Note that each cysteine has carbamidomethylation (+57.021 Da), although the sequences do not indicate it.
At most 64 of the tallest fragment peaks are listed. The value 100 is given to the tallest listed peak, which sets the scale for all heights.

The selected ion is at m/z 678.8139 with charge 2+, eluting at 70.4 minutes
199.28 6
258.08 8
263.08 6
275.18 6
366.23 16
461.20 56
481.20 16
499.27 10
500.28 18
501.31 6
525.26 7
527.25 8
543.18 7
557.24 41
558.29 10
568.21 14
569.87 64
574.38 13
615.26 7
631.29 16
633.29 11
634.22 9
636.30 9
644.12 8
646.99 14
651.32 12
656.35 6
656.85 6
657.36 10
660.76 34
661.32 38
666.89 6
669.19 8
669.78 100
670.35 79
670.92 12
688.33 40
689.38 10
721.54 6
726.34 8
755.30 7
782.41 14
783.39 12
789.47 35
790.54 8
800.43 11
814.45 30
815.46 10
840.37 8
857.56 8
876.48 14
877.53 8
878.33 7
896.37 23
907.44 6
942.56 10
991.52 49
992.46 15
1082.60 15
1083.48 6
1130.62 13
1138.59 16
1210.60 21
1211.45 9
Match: AFM(+15.99)DSTGGLWQK
Confidence in the match: very high
Lower-ranked matches: none
Mods: oxidation on M3; Elemental formula: C60H89N15O19S; Monoisotopic mass: 1355.6180 Da; Mass error: -3.5 ppm; Cleavages seen: 10 of 11; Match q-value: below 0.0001; Source protein: Flavodoxin-like domain-containing protein (AB1Y20_004401, A0AB34IYQ8); Residues: 156-167; Order taken from the database: A1-F2
Explained peaks: 275.18 [y2], 461.20 [y3], 574.38 [y4], 631.29 [y5], 688.33 [y6], 789.47 [y7], 876.48 [y8], 991.52 [y9], 1138.59 [y10], 569.87 [y10²⁺], 366.23 [b3], 481.20 [b4], 568.21 [b5], 669.19 [b6], 726.34 [b7], 896.37 [b9], 1082.60 [b10], 1210.60 [b11], 258.08 [y2-NH3], 651.32 [b6-H2O], 755.30 [a8], 669.78 [precursor-H2O²⁺], 689.38 [y6 13C], 790.54 [y7 13C], 877.53 [y8 13C], 992.46 [y9 13C], 1083.48 [b10 13C], 1211.45 [b11 13C]

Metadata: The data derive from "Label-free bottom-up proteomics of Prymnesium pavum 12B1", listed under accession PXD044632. Sample species: Prymnesium parvum. Recorded for this sample: strain: 12B1; material: lyophilized cell pellet; extract: tryptic peptides (urea/SDS lysate). Proteins were digested with trypsin. Acquisition: CID on Orbitrap Fusion. MS2 resolution: low (0.5 m/z tolerance).